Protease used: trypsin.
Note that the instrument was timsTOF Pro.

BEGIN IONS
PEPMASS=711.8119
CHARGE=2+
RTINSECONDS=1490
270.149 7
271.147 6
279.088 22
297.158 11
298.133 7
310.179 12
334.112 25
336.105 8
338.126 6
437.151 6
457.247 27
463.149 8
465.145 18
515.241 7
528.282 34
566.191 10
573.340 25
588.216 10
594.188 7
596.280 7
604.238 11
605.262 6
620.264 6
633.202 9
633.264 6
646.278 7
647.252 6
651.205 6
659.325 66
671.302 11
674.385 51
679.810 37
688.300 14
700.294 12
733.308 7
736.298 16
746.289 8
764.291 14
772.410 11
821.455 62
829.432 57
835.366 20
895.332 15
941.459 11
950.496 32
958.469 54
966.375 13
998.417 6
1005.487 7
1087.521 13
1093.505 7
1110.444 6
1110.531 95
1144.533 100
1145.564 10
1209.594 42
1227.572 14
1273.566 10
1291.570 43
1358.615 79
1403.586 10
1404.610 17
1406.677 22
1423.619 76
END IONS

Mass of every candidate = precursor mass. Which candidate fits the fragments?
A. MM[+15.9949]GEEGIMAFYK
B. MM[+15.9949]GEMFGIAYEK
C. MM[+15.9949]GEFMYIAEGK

A, peptide MM[+15.9949]GEEGIMAFYK. Counting the matched b and y ions gives 19 for A, 8 for B and 8 for C.

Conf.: fairly confident, 85%
Alternatives: M[+15.9949]MGEEGIMAFYK - doubtful, 15%
Annotation for the leading candidate: 279.088 is b2+, 310.179 is y2+, 336.105 is b3+, 437.151 is a4+, 457.247 is y3+, 463.149 is int. M[+15.9949]GEE, 465.145 is b4+, 528.282 is y4+, 566.191 is a5+, 594.188 is b5+, 633.202 is b6-H2O+, 646.278 is y11++, 651.205 is b6+, 659.325 is y5+, 679.810 is precursor-CH4SO++, 700.294 is b7-CH4SO+, 736.298 is a7+, 746.289 is b7-H2O+, 764.291 is b7+, 772.410 is y6+, 829.432 is y7+, 895.332 is b8+, 941.459 is y8-NH3+, 958.469 is y8+, 966.375 is b9+, 1087.521 is y9+, 1144.533 is y10+, 1227.572 is y11-CH4SO+, 1273.566 is y11-H2O+, 1291.570 is y11+